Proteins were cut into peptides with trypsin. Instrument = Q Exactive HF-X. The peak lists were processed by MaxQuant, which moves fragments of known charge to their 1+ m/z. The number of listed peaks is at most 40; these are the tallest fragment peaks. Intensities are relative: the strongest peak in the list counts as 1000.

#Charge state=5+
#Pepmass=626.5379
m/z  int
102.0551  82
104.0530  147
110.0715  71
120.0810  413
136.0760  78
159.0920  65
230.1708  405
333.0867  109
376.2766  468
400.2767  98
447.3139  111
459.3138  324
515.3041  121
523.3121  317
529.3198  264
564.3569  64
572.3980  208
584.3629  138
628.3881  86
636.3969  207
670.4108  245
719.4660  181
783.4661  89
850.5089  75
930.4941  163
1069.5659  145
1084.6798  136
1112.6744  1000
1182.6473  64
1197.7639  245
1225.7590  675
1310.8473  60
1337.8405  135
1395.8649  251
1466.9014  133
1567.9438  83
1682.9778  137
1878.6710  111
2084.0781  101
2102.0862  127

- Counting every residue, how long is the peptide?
  22 residues.

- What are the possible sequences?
  (+229.16)-GLEPEK(+229.16)IIGATDSC(+57.02)GDLMFLM(+15.99)K(+229.16)
P(correct): 99%

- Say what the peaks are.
  376.2766: y1
523.3121: y2
636.3969: y3
783.4661: y4
400.2767: b2
529.3198: b3
1112.6744: b6
1225.7590: b7
1395.8649: b9
1466.9014: b10
1567.9438: b11
1682.9778: b12
2102.0862: b16
459.3138: y2-64
572.3980: y3-64
719.4660: y4-64
850.5089: y5-64
2084.0781: b16-18
1084.6798: a6
1197.7639: a7
333.0867: C(+57.02)GD internal
584.3629: PEK(+229.16) internal
102.0551: immonium E
104.0530: immonium M
120.0810: immonium F
230.1708: tag ion

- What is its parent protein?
  Chromobox protein homolog 5 (CBX5, P45973), residues 120 to 141.